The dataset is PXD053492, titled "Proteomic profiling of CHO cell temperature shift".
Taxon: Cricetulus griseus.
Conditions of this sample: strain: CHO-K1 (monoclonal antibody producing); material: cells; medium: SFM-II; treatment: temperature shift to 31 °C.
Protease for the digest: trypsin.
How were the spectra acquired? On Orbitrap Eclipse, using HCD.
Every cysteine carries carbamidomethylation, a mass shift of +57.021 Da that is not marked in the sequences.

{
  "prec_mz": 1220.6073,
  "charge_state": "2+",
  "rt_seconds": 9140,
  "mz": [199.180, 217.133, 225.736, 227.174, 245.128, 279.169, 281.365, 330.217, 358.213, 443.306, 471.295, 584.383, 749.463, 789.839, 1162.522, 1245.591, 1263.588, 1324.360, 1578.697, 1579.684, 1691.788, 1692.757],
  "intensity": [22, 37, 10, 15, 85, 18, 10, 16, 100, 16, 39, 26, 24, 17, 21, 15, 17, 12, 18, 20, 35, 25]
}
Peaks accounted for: y(2) = 279.169; int. LPF = 358.213; int. PFLIL = 584.383; y(6) = 749.463; b(10) = 1162.522; b(11)-H2O = 1245.591; b(11) = 1263.588; b(14) = 1578.697; b(15) = 1691.788
Peptide: EITFENGEELTEEGLPFLILF
Certainty: probable, 90%
PTMs: none; Elemental formula: C114H170N22O37; Precursor mass error: -4.0 ppm; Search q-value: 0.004; Measured neutral mass: 2439.200 Da; Termini: one end was not made by the enzyme